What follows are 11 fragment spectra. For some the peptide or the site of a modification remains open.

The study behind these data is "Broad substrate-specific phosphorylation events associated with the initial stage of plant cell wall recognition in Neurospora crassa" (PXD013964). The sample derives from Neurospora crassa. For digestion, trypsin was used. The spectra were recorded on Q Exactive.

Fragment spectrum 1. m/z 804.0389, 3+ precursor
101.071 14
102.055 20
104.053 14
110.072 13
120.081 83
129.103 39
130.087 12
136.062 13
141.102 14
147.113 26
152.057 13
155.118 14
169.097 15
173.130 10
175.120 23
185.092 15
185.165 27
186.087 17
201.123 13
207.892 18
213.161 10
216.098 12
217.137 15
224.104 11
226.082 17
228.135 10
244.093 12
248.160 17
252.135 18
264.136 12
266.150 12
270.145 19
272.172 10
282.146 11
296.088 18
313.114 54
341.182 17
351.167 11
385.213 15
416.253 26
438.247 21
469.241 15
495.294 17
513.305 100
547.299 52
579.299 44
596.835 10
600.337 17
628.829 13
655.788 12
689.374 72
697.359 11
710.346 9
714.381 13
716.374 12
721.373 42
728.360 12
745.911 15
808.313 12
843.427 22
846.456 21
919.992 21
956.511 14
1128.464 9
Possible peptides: {"ASTPDKQPPSS(+79.97)FMLENSPPATK": "low, 45%", "ASTPDKQPPS(+79.97)SFMLENSPPATK": "very low, 30%", "AST(+79.97)PDKQPPSSFMLENSPPATK": "very low, 10%"}
Positional isomers that this scan does not fully resolve.
Source protein: Actin-interacting protein (bud6, Q7RVZ1)
Matched peaks, assuming the first:
101.071	immonium Q
102.055	immonium E
104.053	immonium M
120.081	immonium F
129.103	y1-H2O
130.087	y1-NH3
147.113	y1
248.160	y2
252.135	internal PAT-H2O
264.136	internal PPS-H2O
266.150	internal PPA
270.145	internal PAT
282.146	internal PPS
341.182	internal PDK
416.253	y4
469.241	internal PDKQ
495.294	y5-H2O
513.305	y5
600.337	y6
697.359	y7-NH3
710.346	b7-H2O
714.381	y7
728.360	b7
843.427	y8
956.511	y9

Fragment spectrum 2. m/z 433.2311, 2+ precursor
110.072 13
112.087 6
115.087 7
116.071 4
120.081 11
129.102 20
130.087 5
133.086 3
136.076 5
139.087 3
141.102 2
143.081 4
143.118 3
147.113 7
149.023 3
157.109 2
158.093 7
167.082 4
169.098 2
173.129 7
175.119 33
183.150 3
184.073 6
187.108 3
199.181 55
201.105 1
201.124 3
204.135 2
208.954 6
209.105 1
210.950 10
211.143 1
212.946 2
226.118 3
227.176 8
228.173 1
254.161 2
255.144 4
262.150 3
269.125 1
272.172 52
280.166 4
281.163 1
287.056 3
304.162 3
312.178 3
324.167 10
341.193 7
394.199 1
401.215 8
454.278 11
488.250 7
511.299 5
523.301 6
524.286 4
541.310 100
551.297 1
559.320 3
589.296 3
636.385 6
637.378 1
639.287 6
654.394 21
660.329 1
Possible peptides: {"LLSLS(+79.97)PR": "high, 95%"}
Molecular formula: C35H65N10O13P | Share of listed intensity explained: 61% | Source protein: Uncharacterized protein (NCU06566, Q7S9H2) | Residues the ladder does not order: S3-S5
Matched peaks:
112.087	immonium R-NH3
157.109	y1-H2O
158.093	y1-NH3
173.129	internal LS-CO
175.119	y1
199.181	a2
201.124	internal LS
227.176	b2
254.161	y2-H2O
255.144	y2-NH3
272.172	y2
341.193	y3-H3PO4
454.278	y4-H3PO4
541.310	y5-H3PO4
639.287	y5
654.394	y6-H3PO4

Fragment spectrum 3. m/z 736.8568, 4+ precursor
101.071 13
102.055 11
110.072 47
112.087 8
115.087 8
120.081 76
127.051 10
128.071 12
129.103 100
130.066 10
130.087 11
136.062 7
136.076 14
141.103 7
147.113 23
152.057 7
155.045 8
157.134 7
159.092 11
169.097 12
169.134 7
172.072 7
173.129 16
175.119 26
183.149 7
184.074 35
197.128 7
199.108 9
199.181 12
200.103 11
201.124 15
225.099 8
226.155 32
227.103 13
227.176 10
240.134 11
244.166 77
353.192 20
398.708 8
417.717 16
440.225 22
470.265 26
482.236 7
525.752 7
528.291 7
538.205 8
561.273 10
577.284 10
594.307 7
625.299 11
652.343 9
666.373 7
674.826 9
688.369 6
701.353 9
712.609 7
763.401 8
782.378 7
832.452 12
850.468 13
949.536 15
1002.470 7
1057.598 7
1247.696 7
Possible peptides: {"RVS(+79.97)DHKEESAQVS(+79.97)QKPKPSPVPEPK": "low, 50%", "RVS(+79.97)DHKEESAQVSQKPKPS(+79.97)PVPEPK": "low, 45%"}
Positional isomers that this scan does not fully resolve.
Source protein: Transcription factor BYE1 (NCU05943, Q7S2D5)
Matched peaks, assuming the first:
101.071	immonium Q
102.055	immonium E
110.072	immonium H
112.087	immonium R-NH3
120.081	b2-NH3^2+
129.103	y1-H2O
130.087	y1-NH3
147.113	y1
169.134	internal PV-CO
197.128	internal PV
199.108	internal PE-CO
200.103	internal AQ
226.155	y2-H2O
227.103	internal PE
244.166	y2
353.192	b6-H3PO4^2+
417.717	b7-H3PO4^2+
440.225	b4-H3PO4
470.265	y4
482.236	b8-H3PO4^2+
525.752	b9-H3PO4^2+
538.205	b4
561.273	b10-H3PO4^2+
577.284	b5-H3PO4
625.299	b11-H3PO4^2+
674.826	b12-H3PO4^2+
832.452	y8-H2O
850.468	y8
1057.598	y10-H2O

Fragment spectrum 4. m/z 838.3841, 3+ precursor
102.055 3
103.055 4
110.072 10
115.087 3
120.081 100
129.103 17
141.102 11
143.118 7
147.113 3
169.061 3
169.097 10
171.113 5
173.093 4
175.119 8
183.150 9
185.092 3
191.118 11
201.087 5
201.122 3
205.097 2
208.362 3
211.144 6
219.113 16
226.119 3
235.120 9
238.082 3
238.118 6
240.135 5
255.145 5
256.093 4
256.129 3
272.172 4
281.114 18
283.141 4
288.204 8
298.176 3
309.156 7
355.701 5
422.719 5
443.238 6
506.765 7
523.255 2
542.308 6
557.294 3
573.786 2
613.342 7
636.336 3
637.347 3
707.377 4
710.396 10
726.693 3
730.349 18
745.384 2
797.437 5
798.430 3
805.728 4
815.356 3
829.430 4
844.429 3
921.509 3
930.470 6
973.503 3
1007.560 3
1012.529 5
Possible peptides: {"APSPSRTEGEKEPHT(+79.97)VPSAGGGER": "low, 50%", "APSPS(+79.97)RTEGEKEPHTVPSAGGGER": "very low, 20%", "APSPSRT(+79.97)EGEKEPHTVPSAGGGER": "very low, 10%", "APS(+79.97)PSRTEGEKEPHTVPSAGGGER": "very low, 10%"}
Positional isomers that this scan does not fully resolve.
Source protein: Aminotransferase (NCU03500, F5HES1)
Matched peaks, assuming the first:
102.055	immonium E
110.072	immonium H
141.102	a2
169.097	b2
175.119	y1
238.118	y5^2+
256.129	b3
573.786	y12-H3PO4^2+
730.349	y8
805.728	precursor-H3PO4^3+

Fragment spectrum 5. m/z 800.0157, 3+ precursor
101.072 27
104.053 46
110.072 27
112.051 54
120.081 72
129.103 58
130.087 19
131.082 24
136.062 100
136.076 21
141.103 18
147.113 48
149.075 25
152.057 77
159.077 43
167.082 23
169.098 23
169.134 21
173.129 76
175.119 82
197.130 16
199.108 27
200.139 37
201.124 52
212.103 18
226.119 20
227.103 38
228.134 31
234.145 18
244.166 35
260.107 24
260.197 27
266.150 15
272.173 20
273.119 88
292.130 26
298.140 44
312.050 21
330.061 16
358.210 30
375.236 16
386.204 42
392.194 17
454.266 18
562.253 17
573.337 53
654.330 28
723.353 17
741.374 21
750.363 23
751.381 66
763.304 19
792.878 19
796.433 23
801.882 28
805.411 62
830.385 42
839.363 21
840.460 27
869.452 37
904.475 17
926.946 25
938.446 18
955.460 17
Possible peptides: {"SANLIT(+79.97)PQDSSHEPTS(+79.97)PTSLR": "very low, 35%", "SANLITPQDSS(+79.97)HEPTS(+79.97)PTSLR": "very low, 20%", "SANLITPQDS(+79.97)SHEPTS(+79.97)PTSLR": "very low, 15%", "SANLIT(+79.97)PQDSSHEPT(+79.97)SPTSLR": "very low, 5%"}
Positional isomers that this scan does not fully resolve.
Matched peaks, assuming the first:
101.072	immonium Q
110.072	immonium H
131.082	a2
159.077	b2
175.119	y1
273.119	b3
358.210	y3-NH3
375.236	y3
386.204	b4
573.337	y5
840.460	y8-H3PO4

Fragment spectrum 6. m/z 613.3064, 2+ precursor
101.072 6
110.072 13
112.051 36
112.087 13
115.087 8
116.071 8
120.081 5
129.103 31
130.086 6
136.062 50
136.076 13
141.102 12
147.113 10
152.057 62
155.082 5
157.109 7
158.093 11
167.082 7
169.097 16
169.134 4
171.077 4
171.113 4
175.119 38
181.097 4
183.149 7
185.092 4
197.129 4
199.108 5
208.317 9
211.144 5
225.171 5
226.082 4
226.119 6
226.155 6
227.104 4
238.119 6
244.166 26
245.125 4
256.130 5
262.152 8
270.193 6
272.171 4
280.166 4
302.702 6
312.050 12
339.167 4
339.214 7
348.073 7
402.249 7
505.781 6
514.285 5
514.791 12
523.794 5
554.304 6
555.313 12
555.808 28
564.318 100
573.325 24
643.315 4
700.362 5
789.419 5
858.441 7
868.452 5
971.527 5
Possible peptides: {"RLS(+79.97)LNSVNSR": "high, 90%", "RLSLNS(+79.97)VNSR": "very low, 5%"}
Positional isomers that this scan does not fully resolve.
Molecular formula: C46H85N18O19P | Share of listed intensity explained: 27% | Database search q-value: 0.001 | Source protein: Arrestin domain-containing protein (NCU05721, Q7SB91) | Residues the ladder does not order: R1-L2, L4-N8
Matched peaks, assuming the first:
112.087	immonium R-NH3
157.109	y1-H2O
158.093	y1-NH3
175.119	y1
245.125	y2-NH3
262.152	y2
270.193	b2
339.214	b3-H3PO4
564.318	precursor-H3PO4^2+
789.419	y7
858.441	y8-H3PO4
971.527	y9-H3PO4

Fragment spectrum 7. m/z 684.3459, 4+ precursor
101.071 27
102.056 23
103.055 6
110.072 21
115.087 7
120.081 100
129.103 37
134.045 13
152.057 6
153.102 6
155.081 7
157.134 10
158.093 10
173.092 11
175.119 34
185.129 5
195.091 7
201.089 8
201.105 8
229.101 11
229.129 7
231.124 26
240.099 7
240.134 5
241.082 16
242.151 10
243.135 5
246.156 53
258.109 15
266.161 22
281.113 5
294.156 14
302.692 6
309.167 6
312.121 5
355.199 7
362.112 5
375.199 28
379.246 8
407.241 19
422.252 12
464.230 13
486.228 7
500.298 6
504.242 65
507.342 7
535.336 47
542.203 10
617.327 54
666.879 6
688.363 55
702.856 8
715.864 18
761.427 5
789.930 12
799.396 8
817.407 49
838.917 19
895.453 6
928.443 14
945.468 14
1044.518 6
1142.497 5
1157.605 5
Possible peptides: {"KHGVIPEKPPS(+79.97)PTPMIQEAIEEAR": "low, 60%", "KHGVIPEKPPSPT(+79.97)PMIQEAIEEAR": "low, 40%"}
Positional isomers that this scan does not fully resolve.
Source protein: Phosducin family protein (NCU00617, Q7SI34)
Matched peaks, assuming the first:
101.071	immonium Q
102.056	immonium E
110.072	immonium H
157.134	internal AI-CO
158.093	y1-NH3
173.092	internal EA-CO
175.119	y1
185.129	internal AI
201.089	internal EA
201.105	internal PM-CO
229.101	internal PM
229.129	y2-NH3
240.099	internal QE-H2O
242.151	internal IQ
243.135	internal IE
246.156	y2
258.109	internal QE
266.161	b2
294.156	internal HGV
309.167	y5^2+
355.199	internal PEK
362.112	internal PPS(+79.97)
375.199	y3
407.241	internal HGVI
422.252	b4
464.230	y8-H2O^2+
486.228	y4-H2O
504.242	y4
507.342	a5
535.336	b5
617.327	y5
688.363	y6
715.864	b13-H2O^2+
761.427	b7
789.930	b15-H3PO4^2+
799.396	y7-H2O
817.407	y7
838.917	b15^2+
895.453	b16^2+
928.443	y8-NH3
945.468	y8
1157.605	y21-H3PO4^2+

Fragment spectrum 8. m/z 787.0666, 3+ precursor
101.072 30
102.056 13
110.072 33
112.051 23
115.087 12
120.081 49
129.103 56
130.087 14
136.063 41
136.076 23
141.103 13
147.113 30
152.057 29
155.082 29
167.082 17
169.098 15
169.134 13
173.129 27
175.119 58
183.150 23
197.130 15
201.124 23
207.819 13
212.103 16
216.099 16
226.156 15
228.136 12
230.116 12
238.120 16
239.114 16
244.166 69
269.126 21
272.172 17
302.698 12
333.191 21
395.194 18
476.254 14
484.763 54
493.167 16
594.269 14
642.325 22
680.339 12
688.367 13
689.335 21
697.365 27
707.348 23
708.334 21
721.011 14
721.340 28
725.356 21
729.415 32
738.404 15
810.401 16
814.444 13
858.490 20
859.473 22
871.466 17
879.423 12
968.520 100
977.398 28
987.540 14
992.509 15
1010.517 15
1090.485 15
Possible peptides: {"LSQS(+79.97)PSVESIIAVPGNGGTAGLPK": "moderate, 75%", "LSQSPS(+79.97)VESIIAVPGNGGTAGLPK": "very low, 10%"}
Positional isomers that this scan does not fully resolve.
Source protein: Phosphoribosylformylglycinamidine cyclo-ligase (NCU00177, Q7RXB0)
Matched peaks, assuming the first:
101.072	immonium Q
102.056	immonium E
129.103	y1-H2O
130.087	y1-NH3
147.113	y1
173.129	a2
201.124	b2
212.103	internal GTA-H2O
216.099	internal GGT
226.156	y2-H2O
230.116	internal GTA
244.166	y2
269.126	internal PGN
476.254	y11-NH3^2+
484.763	y11^2+
810.401	b8-H3PO4
814.444	y9
871.466	y10
968.520	y11
977.398	b9-H2O
1010.517	b10-H3PO4
1090.485	b10-H2O

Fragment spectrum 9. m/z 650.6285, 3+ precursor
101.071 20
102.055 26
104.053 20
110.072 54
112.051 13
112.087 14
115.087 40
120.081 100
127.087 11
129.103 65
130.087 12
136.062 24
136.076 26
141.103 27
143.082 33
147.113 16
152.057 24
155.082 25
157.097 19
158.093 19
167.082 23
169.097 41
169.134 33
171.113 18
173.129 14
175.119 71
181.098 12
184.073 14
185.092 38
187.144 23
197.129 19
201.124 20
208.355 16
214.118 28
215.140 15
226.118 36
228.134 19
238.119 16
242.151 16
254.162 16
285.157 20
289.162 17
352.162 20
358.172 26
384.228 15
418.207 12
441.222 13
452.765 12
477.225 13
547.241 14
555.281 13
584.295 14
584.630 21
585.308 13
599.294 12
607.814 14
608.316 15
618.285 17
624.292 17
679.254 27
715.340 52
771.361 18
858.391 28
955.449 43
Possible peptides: {"RSS(+79.97)QASLNAPSFFNMGR": "low, 50%", "RS(+79.97)SQASLNAPSFFNMGR": "low, 45%", "RSSQAS(+79.97)LNAPSFFNMGR": "very low, 5%"}
Positional isomers that this scan does not fully resolve.
Source protein: protein-tyrosine-phosphatase (NCU05364, Q1K8L1)
Matched peaks, assuming the first:
101.071	immonium Q
104.053	immonium M
112.087	immonium R-NH3
120.081	immonium F
158.093	y1-NH3
175.119	y1
441.222	b4-H3PO4
477.225	y4
599.294	b6-H3PO4
624.292	y5
679.254	b6-H2O
771.361	y6
858.391	y7
955.449	y8

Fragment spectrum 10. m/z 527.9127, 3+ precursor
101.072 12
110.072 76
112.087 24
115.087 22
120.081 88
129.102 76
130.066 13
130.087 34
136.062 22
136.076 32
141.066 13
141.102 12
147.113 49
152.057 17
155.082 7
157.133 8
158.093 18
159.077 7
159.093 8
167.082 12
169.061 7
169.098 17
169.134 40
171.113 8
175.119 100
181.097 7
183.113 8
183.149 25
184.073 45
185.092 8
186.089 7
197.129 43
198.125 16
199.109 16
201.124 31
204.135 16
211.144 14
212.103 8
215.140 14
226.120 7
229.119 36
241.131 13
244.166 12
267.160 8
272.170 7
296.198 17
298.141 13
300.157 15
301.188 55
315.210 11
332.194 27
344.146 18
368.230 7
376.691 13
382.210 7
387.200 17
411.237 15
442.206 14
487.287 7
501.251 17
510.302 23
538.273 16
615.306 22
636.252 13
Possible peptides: {"SRS(+79.97)PQPPHVEPDR": "low, 45%", "S(+79.97)RSPQPPHVEPDR": "low, 40%"}
Positional isomers that this scan does not fully resolve.
Source protein: MesA protein (NCU00172, Q7RXB5)
Matched peaks, assuming the first:
101.072	immonium Q
110.072	immonium H
112.087	immonium R-NH3
158.093	y1-NH3
175.119	y1
376.691	y6^2+
387.200	y3
538.273	b5-H3PO4
615.306	y5
636.252	b5

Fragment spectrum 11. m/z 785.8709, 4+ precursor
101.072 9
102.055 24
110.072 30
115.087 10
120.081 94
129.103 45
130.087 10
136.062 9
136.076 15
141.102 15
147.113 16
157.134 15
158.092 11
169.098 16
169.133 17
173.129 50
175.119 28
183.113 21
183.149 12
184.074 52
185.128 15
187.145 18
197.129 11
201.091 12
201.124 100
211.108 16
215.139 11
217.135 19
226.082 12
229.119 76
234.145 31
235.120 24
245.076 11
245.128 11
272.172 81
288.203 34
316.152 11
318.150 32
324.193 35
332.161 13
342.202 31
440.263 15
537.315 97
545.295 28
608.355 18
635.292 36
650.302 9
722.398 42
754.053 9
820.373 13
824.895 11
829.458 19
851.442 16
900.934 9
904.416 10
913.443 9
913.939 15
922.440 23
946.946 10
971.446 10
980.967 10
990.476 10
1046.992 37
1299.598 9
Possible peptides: {"SLDEPHGSVFASTRPYFSNVENAPVS(+79.97)PR": "high, 90%"}
Molecular formula: C135H203N38O47P | Share of listed intensity explained: 61% | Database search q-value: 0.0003 | Source protein: HSF-type DNA-binding domain-containing protein (hsf-2, Q7RV23) | Residues the ladder does not order: S1-L2, E4-N19, V20-E21, N22-A23, P24-S26
Matched peaks:
102.055	immonium E
110.072	immonium H
120.081	immonium F
136.076	immonium Y
141.102	internal AP-CO
158.092	y1-NH3
169.098	internal AP
169.133	internal PV-CO
173.129	a2
175.119	y1
183.113	b2-H2O
197.129	internal PV
201.124	b2
229.119	internal LD
235.120	internal PH
245.076	internal DE
272.172	y2
316.152	b3
318.150	y5^2+
440.263	y4-H3PO4
537.315	y5-H3PO4
608.355	y6-H3PO4
635.292	y5
722.398	y7-H3PO4
820.373	y7
851.442	y8-H3PO4
904.416	b9-H2O
980.967	b18-H2O^2+
1046.992	b19^2+